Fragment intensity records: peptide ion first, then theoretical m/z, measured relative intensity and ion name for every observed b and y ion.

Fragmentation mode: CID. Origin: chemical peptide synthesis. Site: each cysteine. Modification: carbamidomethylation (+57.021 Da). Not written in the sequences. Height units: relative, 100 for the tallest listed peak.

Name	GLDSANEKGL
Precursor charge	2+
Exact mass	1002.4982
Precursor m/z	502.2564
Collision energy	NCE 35
171.113 (26) (b2)
189.123 (17) (y2)
286.140 (31) (b3)
316.174 (2) (y6²⁺)
317.218 (22) (y3)
359.690 (1) (y7²⁺)
373.172 (18) (b4)
408.198 (17) (b8²⁺)
417.204 (47) (y8²⁺)
436.709 (8) (b9²⁺)
444.209 (47) (b5)
446.261 (21) (y4)
473.746 (16) (y9²⁺)
558.252 (7) (b6)
560.304 (71) (y5)
631.341 (39) (y6)
687.294 (11) (b7)
718.373 (64) (y7)
815.389 (35) (b8)
833.400 (100) (y8)
872.411 (23) (b9)
$$$$

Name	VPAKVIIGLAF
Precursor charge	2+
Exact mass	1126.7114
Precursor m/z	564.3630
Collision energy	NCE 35
166.086 (7) (y1)
197.128 (4) (b2)
237.123 (31) (y2)
268.166 (2) (b3)
350.207 (2) (y3)
389.763 (7) (b8²⁺)
396.261 (9) (b4)
407.229 (15) (y4)
430.784 (5) (y8²⁺)
446.305 (23) (b9²⁺)
466.302 (1) (y9²⁺)
481.823 (100) (b10²⁺)
495.329 (8) (b5)
514.829 (56) (y10²⁺)
520.313 (24) (y5)
608.413 (27) (b6)
633.397 (6) (y6)
721.497 (56) (b7)
732.465 (8) (y7)
778.519 (12) (b8)
860.560 (4) (y8)
891.603 (70) (b9)
931.598 (13) (y9)
962.640 (25) (b10)
1028.650 (3) (y10)
$$$$

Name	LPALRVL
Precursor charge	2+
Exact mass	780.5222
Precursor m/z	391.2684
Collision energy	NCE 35
211.144 (7) (b2)
282.181 (3) (b3)
286.200 (2) (y5²⁺)
325.721 (4) (b6²⁺)
334.726 (100) (y6²⁺)
387.271 (1) (y3)
500.355 (4) (y4)
571.393 (26) (y5)
650.435 (2) (b6)
668.445 (9) (y6)
$$$$

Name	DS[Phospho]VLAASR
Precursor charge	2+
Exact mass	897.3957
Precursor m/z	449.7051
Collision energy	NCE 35
175.119 (6) (y1)
262.151 (31) (y2)
283.033 (10) (b2)
308.692 (2) (y6²⁺)
333.188 (57) (y3)
382.101 (16) (b3)
392.192 (13) (y7²⁺)
404.225 (100) (y4)
495.185 (35) (b4)
517.309 (78) (y5)
566.222 (16) (b5)
616.378 (12) (y6)
637.259 (4) (b6)
724.291 (2) (b7)
$$$$

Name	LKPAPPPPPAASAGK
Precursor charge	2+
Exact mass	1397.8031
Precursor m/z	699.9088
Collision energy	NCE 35
242.186 (1) (b2)
398.222 (6) (y9²⁺)
410.276 (3) (b4)
446.748 (3) (y10²⁺)
495.274 (100) (y11²⁺)
579.319 (25) (y13²⁺)
601.330 (1) (y7)
643.367 (2) (y14²⁺)
795.436 (4) (y9)
892.489 (7) (y10)
989.541 (35) (y11)
1157.631 (10) (y13)
$$$$

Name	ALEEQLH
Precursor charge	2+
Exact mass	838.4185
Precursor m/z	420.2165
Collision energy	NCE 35
156.077 (2) (y1)
185.128 (37) (b2)
269.161 (5) (y2)
314.171 (9) (b3)
328.156 (9) (y5²⁺)
384.698 (10) (y6²⁺)
397.219 (11) (y3)
443.214 (2) (b4)
526.262 (25) (y4)
571.272 (4) (b5)
655.305 (100) (y5)
684.356 (3) (b6)
$$$$

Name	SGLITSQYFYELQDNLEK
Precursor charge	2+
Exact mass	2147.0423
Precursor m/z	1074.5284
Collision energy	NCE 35
371.229 (5) (b4)
389.239 (4) (y3)
472.277 (8) (b5)
503.282 (15) (y4)
559.309 (3) (b6)
618.309 (34) (y5)
687.367 (12) (b7)
731.348 (1) (y11²⁺)
746.368 (44) (y6)
838.894 (2) (y13²⁺)
850.430 (25) (b8)
859.452 (57) (y7)
889.418 (5) (y14²⁺)
945.960 (15) (y15²⁺)
988.495 (79) (y8)
997.499 (30) (b9)
1002.502 (4) (y16²⁺)
1031.012 (4) (y17²⁺)
1151.558 (100) (y9)
1160.562 (25) (b10)
1289.605 (36) (b11)
1298.626 (99) (y10)
1402.689 (26) (b12)
1461.690 (98) (y11)
1530.747 (18) (b13)
1589.748 (26) (y12)
1645.774 (10) (b14)
1676.780 (38) (y13)
1759.817 (5) (b15)
1777.828 (43) (y14)
1872.901 (8) (b16)
$$$$

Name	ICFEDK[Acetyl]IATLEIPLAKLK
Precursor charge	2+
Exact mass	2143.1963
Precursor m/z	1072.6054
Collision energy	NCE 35
388.292 (3) (y3)
421.190 (2) (b3)
459.329 (4) (y4)
550.233 (2) (b4)
563.366 (2) (y10²⁺)
598.884 (1) (y11²⁺)
665.260 (6) (b5)
669.466 (65) (y6)
738.376 (2) (b12²⁺)
740.479 (7) (y13²⁺)
782.550 (25) (y7)
786.903 (2) (b13²⁺)
797.993 (4) (y14²⁺)
835.365 (23) (b6)
843.445 (2) (b14²⁺)
862.514 (13) (y15²⁺)
878.963 (7) (b15²⁺)
911.592 (37) (y8)
936.048 (14) (y16²⁺)
943.011 (2) (b16²⁺)
948.450 (22) (b7)
999.553 (6) (b17²⁺)
1016.063 (17) (y17²⁺)
1019.487 (16) (b8)
1024.677 (39) (y9)
1120.534 (4) (b9)
1125.724 (46) (y10)
1196.761 (100) (y11)
1233.618 (5) (b10)
1309.845 (30) (y12)
1362.661 (14) (b11)
1475.745 (11) (b12)
1479.951 (20) (y13)
1594.978 (8) (y14)
1724.020 (3) (y15)
1756.919 (3) (b15)
1871.089 (2) (y16)
1998.098 (1) (b17)
$$$$

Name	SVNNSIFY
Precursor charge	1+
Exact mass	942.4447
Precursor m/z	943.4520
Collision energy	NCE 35
329.150 (2) (y2)
415.194 (23) (b4)
502.226 (30) (b5)
529.266 (6) (y4)
615.310 (100) (b6)
643.309 (4) (y5)
757.352 (32) (y6)
762.378 (70) (b7)
$$$$

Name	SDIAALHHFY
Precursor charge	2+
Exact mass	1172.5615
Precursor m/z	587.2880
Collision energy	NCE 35
182.081 (4) (y1)
203.066 (2) (b2)
316.150 (15) (b3)
329.150 (17) (y2)
358.679 (3) (y5²⁺)
387.187 (9) (b4)
394.198 (6) (y6²⁺)
423.217 (10) (b8²⁺)
429.716 (19) (y7²⁺)
458.225 (15) (b5)
466.208 (20) (y3)
486.259 (100) (y8²⁺)
496.751 (57) (b9²⁺)
543.772 (6) (y9²⁺)
571.309 (8) (b6)
603.267 (24) (y4)
708.367 (10) (b7)
716.352 (23) (y5)
787.389 (41) (y6)
845.426 (34) (b8)
858.426 (39) (y7)
971.510 (3) (y8)
992.495 (5) (b9)
$$$$

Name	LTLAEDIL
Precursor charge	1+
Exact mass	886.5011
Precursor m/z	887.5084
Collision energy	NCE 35
399.260 (2) (b4)
489.255 (2) (y4)
528.303 (5) (b5)
560.293 (3) (y5)
643.330 (27) (b6)
673.377 (6) (y6)
756.414 (100) (b7)
774.424 (1) (y7)
$$$$

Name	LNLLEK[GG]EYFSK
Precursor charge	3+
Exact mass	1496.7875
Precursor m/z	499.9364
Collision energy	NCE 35
228.134 (17) (b2)
234.145 (3) (y2)
272.642 (2) (y4²⁺)
341.218 (12) (b3)
381.213 (11) (y3)
413.245 (2) (b6²⁺)
454.302 (4) (b4)
458.232 (30) (y6²⁺)
477.766 (4) (b7²⁺)
522.753 (17) (y7²⁺)
544.277 (19) (y4)
559.298 (2) (b8²⁺)
579.295 (29) (y8²⁺)
583.345 (6) (b5)
635.838 (100) (y9²⁺)
673.319 (13) (y5)
676.348 (1) (b10²⁺)
692.859 (27) (y10²⁺)
915.457 (1) (y6)
1044.500 (1) (y7)
$$$$